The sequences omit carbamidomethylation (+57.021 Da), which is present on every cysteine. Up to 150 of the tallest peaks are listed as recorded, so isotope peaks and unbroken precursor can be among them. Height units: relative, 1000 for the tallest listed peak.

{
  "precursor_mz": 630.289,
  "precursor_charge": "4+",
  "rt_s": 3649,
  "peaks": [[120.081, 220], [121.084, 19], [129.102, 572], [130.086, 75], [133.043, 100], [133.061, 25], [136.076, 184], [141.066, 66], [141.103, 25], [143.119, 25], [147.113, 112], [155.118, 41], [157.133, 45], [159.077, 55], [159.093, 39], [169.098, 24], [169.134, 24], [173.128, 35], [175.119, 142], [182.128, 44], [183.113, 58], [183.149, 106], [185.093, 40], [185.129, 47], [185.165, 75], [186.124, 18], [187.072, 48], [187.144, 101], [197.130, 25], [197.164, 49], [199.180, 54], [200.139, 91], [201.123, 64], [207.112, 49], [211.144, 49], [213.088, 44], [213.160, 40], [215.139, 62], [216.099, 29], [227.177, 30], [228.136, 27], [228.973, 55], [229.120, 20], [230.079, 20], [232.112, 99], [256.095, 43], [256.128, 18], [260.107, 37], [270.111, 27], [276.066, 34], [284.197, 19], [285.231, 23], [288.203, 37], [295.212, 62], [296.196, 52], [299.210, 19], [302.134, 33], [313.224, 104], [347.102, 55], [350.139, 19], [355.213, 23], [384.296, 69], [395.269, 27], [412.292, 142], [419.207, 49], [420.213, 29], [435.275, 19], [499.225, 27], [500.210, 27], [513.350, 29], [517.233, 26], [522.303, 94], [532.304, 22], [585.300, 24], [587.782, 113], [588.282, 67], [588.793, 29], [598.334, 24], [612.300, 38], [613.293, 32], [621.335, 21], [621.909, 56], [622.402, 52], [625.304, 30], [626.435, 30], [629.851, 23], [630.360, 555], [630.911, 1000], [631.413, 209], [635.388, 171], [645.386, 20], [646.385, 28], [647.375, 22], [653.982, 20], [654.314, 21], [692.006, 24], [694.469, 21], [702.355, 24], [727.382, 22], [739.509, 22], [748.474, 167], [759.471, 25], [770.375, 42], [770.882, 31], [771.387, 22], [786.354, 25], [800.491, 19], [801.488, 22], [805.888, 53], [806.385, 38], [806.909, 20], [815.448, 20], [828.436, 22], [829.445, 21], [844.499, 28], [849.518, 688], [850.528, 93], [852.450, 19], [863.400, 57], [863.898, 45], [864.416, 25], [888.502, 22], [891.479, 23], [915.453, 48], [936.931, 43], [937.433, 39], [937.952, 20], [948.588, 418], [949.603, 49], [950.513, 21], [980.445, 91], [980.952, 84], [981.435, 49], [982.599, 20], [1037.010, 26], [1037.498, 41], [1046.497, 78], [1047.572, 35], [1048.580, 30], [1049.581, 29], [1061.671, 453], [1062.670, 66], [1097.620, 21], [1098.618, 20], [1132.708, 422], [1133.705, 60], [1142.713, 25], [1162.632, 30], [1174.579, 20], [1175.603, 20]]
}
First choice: ADCVLSFDAHLDLRDEYMGYK
Confidence: very high
Modified residues: only the fixed ones
Formula: C110H164N28O36S2
Calculated monoisotopic mass: 2517.1304 Da
Bond coverage: 10 of 20
Precursor neutral mass: 2517.127 Da
Order not shown by the fragments: A1-D2, H10-D12, L13-Y20
Assigned peaks: 147.113 (y1 +K), 1174.579 (y9), 587.782 (y9^2), 770.375 (y12^2 +HLD), 805.888 (y13^2 +A), 863.400 (y14^2 +D), 936.931 (y15^2 +F), 980.445 (y16^2 +S), 653.982 (y16^3), 1037.010 (y17^2 +L), 187.072 (b2 +AD), 347.102 (b3 +C), 129.102 (y1-H2O), 130.086 (y1-NH3), 159.077 (a2), 120.081 (Imm-F), 133.043 (Imm-C(cam)), 136.076 (Imm-Y), 121.084 (Imm-F 13C), 588.282 (y9^2 13C), 654.314 (y16^3 13C), 770.882 (y12^2 13C), 771.387 (y12^2 13C2), 806.385 (y13^2 13C), 863.898 (y14^2 13C), 937.433 (y15^2 13C), 980.952 (y16^2 13C)

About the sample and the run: Conditions of this sample: organism: Metallosphaera javensis and Candidatus Micrarchaeota ARM-1; material: whole cells; treatment: co-culture with symbiont ARM-1. The peptides come from proteins digested with trypsin. Mass spectrometer Orbitrap Exploris 480, fragmentation HCD.